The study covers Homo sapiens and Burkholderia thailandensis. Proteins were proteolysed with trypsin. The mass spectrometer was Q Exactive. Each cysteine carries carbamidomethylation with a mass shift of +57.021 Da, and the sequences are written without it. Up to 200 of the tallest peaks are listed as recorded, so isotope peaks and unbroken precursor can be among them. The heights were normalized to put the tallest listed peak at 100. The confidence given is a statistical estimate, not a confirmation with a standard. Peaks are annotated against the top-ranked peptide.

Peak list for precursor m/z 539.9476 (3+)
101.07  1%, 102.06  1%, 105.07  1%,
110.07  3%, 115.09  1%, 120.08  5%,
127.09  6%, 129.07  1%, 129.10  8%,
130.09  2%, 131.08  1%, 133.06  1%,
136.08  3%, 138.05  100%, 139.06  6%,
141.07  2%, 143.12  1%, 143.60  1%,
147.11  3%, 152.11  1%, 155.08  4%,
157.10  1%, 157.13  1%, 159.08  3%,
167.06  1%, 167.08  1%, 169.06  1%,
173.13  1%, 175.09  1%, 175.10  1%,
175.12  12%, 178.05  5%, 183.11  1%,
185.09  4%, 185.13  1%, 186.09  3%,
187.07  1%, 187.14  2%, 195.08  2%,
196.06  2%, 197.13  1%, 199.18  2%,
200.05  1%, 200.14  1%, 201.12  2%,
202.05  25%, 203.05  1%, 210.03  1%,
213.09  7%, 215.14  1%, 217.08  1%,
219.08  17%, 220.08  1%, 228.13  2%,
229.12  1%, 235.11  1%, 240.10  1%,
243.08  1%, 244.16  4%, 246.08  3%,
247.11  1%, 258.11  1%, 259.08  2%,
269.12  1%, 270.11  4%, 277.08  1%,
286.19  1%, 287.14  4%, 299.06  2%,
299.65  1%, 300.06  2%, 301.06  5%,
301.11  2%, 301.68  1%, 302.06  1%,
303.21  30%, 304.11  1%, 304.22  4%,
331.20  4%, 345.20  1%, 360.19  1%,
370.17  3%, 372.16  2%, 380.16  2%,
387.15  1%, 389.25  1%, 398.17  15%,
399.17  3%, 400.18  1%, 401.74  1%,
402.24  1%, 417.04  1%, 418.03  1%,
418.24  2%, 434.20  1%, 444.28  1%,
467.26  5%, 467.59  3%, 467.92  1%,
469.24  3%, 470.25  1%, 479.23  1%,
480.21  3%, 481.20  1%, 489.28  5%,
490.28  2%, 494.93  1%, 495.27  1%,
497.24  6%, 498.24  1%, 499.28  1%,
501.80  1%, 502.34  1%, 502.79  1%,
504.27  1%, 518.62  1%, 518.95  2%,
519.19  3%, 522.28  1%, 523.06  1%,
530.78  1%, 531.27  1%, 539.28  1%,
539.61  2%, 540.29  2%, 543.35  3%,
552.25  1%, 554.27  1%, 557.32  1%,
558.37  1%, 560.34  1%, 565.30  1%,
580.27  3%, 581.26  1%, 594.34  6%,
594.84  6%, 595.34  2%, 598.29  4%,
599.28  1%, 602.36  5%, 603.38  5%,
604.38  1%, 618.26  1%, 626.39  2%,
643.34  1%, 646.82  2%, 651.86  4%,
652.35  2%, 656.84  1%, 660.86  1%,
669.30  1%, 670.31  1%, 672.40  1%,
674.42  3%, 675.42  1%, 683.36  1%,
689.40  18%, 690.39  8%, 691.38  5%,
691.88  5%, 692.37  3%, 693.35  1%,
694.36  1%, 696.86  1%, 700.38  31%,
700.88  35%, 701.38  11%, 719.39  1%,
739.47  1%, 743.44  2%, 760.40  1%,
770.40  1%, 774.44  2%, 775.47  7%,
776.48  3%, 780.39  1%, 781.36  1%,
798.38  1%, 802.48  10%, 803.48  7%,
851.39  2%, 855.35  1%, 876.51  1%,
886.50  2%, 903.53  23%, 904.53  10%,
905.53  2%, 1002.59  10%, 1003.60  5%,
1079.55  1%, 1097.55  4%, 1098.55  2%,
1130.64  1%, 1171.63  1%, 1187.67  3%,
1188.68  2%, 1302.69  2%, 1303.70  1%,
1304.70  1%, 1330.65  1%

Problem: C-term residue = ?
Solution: It is arginine (R).

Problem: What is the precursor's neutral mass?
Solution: The value is 1616.821 Da, the product of (m/z − 1.00728) and 3.

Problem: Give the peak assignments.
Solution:
ion	m/z
y1	175.12
y2	303.21
y2(2+)	152.11
y3	418.24
y4	489.28
y5	602.36
y5(2+)	301.68
y6	689.40
y6(2+)	345.20
y7	802.48
y7(2+)	401.74
y8	903.53
y9	1002.59
y9(2+)	501.80
y11	1187.67
y11(2+)	594.34
y12	1302.69
y12(2+)	651.86
y13(2+)	700.38
y13(3+)	467.26
b2	219.08
y2-NH3	286.19
y2-NH3(2+)	143.60
y8-NH3	886.50
y10-NH3(2+)	557.32
y12-NH3(2+)	643.34
y13-H2O(2+)	691.38
b2-CH4SO	155.08
p-CH4SO(3+)	518.62
int. PDG	270.11
int. DGQ	301.11
int. PDGQ	398.17
int. PDGQV	497.24
immonium Q	101.07
b2 isotope	220.08
y2 isotope	304.22
int. PDGQ isotope	399.17
int. PDGQ 2nd isotope	400.18
y13(3+) isotope	467.59
y13(3+) 2nd isotope	467.92
y4 isotope	490.28
int. PDGQV isotope	498.24
y11(2+) isotope	594.84
y11(2+) 2nd isotope	595.34
y6 isotope	690.39
y13(2+) isotope	700.88
y13(2+) 2nd isotope	701.38
y7 isotope	803.48
y8 isotope	904.53
y8 2nd isotope	905.53
y9 isotope	1003.60
y12 isotope	1303.70
y12 2nd isotope	1304.70

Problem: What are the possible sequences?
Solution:
- AM(ox)PDGQVTLSLADKR (0.99)